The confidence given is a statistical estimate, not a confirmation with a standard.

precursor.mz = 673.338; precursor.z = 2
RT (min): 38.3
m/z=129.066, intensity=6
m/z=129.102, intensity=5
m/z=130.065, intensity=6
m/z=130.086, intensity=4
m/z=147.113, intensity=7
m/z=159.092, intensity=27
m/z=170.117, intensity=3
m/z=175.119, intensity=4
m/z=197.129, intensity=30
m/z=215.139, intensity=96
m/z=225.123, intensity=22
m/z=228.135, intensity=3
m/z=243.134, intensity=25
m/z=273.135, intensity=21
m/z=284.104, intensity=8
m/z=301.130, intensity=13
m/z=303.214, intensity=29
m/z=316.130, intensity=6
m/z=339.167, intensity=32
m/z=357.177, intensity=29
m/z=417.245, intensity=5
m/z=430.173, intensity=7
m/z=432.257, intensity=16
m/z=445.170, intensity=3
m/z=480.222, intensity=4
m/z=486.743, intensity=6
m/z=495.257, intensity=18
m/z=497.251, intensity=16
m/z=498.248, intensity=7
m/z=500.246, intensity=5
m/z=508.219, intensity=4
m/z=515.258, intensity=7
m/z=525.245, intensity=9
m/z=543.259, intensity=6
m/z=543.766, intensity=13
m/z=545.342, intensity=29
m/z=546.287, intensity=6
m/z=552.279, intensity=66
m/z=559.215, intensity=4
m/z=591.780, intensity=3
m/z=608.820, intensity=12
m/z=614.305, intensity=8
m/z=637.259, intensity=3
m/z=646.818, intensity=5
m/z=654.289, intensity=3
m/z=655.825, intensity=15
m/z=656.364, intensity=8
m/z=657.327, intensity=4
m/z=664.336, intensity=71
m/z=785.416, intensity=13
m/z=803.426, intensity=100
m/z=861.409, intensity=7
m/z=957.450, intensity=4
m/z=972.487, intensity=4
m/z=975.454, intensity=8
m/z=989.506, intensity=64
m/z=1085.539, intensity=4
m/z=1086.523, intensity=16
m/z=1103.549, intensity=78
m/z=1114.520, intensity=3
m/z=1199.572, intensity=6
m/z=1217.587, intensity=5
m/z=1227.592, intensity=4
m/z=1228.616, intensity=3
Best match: EINWEELERK
Estimated probability: 99%
Monoisotopic mass: 1344.6674 Da
Explained intensity: 83%
Bond coverage: 8 of 9
Protein's organism: Homo sapiens
Order taken from the database: none
Identified fragments:
129.102	y1-H2O
130.086	y1-NH3
147.113	y1
159.092	Imm-W
215.139	a2
225.123	b2-H2O
228.135	internal-IN
243.134	b2
273.135	internal-NW-CO
301.130	internal-NW
303.214	y2
316.130	internal-WE
339.167	b3-H2O
357.177	b3
430.173	internal-NWE
432.257	y3
445.170	internal-WEE
486.743	y7-NH3++
495.257	y7++
515.258	a4
525.245	b4-H2O
543.259	b4
543.766	y8-NH3++
545.342	y4
552.279	y8++
559.215	internal-NWEE
591.780	b9-NH3++
608.820	y9++
654.289	b5-H2O
664.336	parent-H2O++
785.416	y6-H2O
803.426	y6
972.487	y7-NH3
989.506	y7
1085.539	y8-H2O
1086.523	y8-NH3
1103.549	y8
1199.572	b9

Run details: The biological material was derived from Homo sapiens. Protease for the digest: trypsin. How were the ions fragmented? By HCD.